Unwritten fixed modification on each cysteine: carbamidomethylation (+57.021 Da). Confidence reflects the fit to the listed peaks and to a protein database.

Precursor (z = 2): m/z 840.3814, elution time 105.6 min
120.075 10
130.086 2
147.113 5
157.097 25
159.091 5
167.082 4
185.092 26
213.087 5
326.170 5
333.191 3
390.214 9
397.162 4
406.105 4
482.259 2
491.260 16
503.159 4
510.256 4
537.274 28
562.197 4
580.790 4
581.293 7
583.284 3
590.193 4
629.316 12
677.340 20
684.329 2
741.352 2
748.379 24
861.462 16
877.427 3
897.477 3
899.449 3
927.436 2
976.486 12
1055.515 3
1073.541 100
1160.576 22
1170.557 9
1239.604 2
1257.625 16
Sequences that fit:
1. CDFPSPDLAWTGWK (99%)
Elemental formula: C78H106N18O22S; Monoisotopic mass: 1678.7450 Da; Mass error: +1.9 ppm; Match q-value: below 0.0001; Source protein: aldehyde dehydrogenase (NAD(+)) (SMACR_03754, A0A8S8ZIJ7); Location: 425-438; Observed mass: 1678.748 Da; Order not fixed by the main ion series: C1-F3
What each peak is: 130.086 [y(1)-NH3], 147.113 [y(1)], 157.097 [int(PS-CO)], 159.091 [W immonium], 167.082 [int(PS-H2O)], 185.092 [int(PS)], 213.087 [int(PD)], 326.170 [int(PDL)], 333.191 [y(2)], 390.214 [y(3)], 491.260 [y(4)], 510.256 [int(PSPDL)], 537.274 [y(9)(2+)], 580.790 [y(10)(2+)], 581.293 [int(PSPDLA)], 583.284 [int(PDLAW)], 629.316 [y(11)(2+)], 677.340 [y(5)], 748.379 [y(6)], 861.462 [y(7)], 976.486 [y(8)], 1073.541 [y(9)], 1160.576 [y(10)], 1239.604 [y(11)-H2O], 1257.625 [y(11)]

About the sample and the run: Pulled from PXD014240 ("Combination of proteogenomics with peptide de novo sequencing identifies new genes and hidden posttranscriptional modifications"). The analysed material came from Sordaria macrospora. Sample conditions: strain: R19027 (wild type); genotype: wild type; genome: PRJNA391581; material: mycelium; time: 7 days; medium: BMM liquid medium; method: trypsin digestion, pH 8. Protease for the digest: trypsin.